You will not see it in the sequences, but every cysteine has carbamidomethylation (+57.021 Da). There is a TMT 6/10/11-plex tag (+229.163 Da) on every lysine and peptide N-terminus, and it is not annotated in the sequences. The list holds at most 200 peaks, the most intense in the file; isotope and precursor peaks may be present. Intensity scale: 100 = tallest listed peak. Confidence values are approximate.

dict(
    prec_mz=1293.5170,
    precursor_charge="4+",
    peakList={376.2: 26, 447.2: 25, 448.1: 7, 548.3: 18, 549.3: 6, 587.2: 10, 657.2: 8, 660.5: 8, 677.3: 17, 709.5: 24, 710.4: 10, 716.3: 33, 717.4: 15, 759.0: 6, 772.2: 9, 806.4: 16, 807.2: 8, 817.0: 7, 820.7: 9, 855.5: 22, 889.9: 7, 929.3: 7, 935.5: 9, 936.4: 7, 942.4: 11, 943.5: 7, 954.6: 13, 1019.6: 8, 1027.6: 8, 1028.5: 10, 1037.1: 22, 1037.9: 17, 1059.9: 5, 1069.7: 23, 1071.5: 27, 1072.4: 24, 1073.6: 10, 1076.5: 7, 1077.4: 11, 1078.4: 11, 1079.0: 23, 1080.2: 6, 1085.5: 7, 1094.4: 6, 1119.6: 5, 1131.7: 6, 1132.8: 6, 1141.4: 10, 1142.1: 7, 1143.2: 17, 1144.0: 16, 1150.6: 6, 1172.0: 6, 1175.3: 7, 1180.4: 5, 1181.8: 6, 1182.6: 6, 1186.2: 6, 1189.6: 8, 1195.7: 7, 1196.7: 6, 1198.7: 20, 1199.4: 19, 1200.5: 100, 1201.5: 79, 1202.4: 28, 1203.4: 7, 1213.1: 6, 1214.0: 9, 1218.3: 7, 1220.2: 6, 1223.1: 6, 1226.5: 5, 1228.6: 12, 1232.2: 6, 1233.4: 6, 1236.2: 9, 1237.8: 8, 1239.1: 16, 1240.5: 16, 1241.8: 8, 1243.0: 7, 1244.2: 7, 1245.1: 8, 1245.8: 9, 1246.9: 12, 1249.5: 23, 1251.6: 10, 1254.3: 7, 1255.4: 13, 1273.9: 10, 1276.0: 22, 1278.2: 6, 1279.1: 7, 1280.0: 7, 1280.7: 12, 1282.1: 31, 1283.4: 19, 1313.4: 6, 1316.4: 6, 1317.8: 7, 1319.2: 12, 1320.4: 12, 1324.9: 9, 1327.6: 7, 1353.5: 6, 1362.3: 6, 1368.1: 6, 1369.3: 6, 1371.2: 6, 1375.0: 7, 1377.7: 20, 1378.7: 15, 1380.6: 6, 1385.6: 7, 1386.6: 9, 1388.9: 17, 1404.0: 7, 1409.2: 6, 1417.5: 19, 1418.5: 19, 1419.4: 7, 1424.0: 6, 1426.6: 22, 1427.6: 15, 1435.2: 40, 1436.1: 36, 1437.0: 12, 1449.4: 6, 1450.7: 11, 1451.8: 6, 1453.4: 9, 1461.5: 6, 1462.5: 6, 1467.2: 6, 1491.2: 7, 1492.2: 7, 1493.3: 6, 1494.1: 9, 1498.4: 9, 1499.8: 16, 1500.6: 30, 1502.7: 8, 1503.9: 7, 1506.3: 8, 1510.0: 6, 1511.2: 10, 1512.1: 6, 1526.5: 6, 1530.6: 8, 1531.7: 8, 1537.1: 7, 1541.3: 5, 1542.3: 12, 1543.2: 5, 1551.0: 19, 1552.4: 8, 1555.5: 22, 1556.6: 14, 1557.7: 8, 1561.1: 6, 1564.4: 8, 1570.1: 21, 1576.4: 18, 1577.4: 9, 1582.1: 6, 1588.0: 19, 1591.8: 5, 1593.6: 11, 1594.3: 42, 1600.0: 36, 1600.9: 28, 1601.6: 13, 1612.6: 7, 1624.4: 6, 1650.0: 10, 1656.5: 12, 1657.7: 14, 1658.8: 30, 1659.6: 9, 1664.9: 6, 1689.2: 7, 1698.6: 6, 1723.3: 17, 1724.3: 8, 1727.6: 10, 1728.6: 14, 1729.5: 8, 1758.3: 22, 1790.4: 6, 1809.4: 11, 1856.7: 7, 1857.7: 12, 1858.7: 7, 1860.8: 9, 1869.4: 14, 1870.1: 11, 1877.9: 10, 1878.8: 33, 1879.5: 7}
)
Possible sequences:
- VEEEPEEEPEETAEDTTEDTEQDEDEEM[+15.9949]DVGT[+79.9663]DEEEETAK | leaning
- VEEEPEEEPEETAEDTT[+79.9663]EDTEQDEDEEM[+15.9949]DVGTDEEEETAK | doubtful
- VEEEPEEEPEETAEDT[+79.9663]TEDTEQDEDEEM[+15.9949]DVGTDEEEETAK | doubtful
- VEEEPEEEPEET[+79.9663]AEDTTEDTEQDEDEEM[+15.9949]DVGTDEEEETAK | doubtful
The site of the modification is ambiguous.
From protein: Endoplasmin (HSP90B1, P14625) | Protein positions: 755-794 | Organism: Homo sapiens
Annotation for the first candidate:
1200.5: b8
1201.5: b8 iso1
1435.2: y22++
716.3: b4
1071.5: b7
376.2: y1
447.2: y2
1426.6: b10
1758.3: y28++
1377.7: y21++
1417.5: y10
548.3: y3
677.3: y4
806.4: y5
1499.8: y23++
1427.6: b10 iso1
717.4: b4 iso1
1450.7: y23-H3PO4++
942.4: b6
587.2: b3
1877.9: b30++
1324.9: b21++
935.5: y6
807.2: y5 iso1
448.1: y2 iso1
943.5: b6 iso1
1856.7: b14
936.4: y6 iso1
549.3: y3 iso1

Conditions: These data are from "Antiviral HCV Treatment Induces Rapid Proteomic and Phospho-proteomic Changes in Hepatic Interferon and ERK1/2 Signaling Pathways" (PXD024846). Origin (species): Homo sapiens. The sample: material: liver biopsy; clinical group: chronic hepatitis C virus infection; treatment: before and after direct-acting antiviral therapy mixed in TMT plex. Recorded on Orbitrap Fusion. Fragment tolerance: 0.5 m/z.